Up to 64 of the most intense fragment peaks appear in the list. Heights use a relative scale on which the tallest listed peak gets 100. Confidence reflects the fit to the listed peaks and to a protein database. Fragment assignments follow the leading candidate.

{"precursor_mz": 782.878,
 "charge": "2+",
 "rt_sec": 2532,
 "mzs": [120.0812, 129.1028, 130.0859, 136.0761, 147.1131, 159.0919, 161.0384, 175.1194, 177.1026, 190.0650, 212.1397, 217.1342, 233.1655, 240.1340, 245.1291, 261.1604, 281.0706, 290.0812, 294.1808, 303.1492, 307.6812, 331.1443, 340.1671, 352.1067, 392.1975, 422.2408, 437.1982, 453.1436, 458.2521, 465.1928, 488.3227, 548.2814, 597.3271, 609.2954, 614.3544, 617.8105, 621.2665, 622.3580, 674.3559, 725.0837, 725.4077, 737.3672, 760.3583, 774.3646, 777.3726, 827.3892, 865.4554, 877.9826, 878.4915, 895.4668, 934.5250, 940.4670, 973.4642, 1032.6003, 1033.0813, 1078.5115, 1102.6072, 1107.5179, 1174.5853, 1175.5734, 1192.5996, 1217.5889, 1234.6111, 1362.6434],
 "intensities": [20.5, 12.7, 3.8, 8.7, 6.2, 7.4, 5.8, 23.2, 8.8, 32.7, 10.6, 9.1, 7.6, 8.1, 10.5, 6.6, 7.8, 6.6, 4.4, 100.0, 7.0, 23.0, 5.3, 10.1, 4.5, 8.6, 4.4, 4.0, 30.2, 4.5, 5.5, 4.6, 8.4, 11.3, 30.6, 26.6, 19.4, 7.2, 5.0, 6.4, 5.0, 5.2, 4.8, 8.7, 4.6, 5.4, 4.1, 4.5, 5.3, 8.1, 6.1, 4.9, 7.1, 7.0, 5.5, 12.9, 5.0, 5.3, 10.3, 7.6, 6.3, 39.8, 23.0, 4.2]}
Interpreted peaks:
m/z 175.1194: y_1
m/z 458.2521: y_3
m/z 614.3544: y_4
m/z 1234.6111: y_9
m/z 617.8105: y_9++
m/z 674.3559: y_10++
m/z 331.1443: b_2
m/z 597.3271: y_4-NH3
m/z 973.4642: y_7-NH3
m/z 1217.5889: y_9-NH3
m/z 609.2954: y_9-NH3++
m/z 190.0650: a_1
m/z 303.1492: a_2
m/z 774.3646: parent-NH3++
m/z 217.1342: internal-PF-CO
m/z 245.1291: internal-PF
m/z 392.1975: internal-PFF
m/z 621.2665: internal-PFFND
m/z 777.3726: internal-PFFNDR
m/z 120.0812: immonium F
m/z 159.0919: immonium W
Possible sequences:
#1 (+57.02)-C(+57.02)LPFFNDRPWR | 70%
#2 other | 30%

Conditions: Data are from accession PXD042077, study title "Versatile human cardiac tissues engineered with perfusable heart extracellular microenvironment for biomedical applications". The sample comes from Sus scrofa domesticus. The sample: material: decellularized heart extracellular matrix hydrogel. Proteolysis was carried out with trypsin. Note that the data were acquired on Q Exactive HF with HCD fragmentation.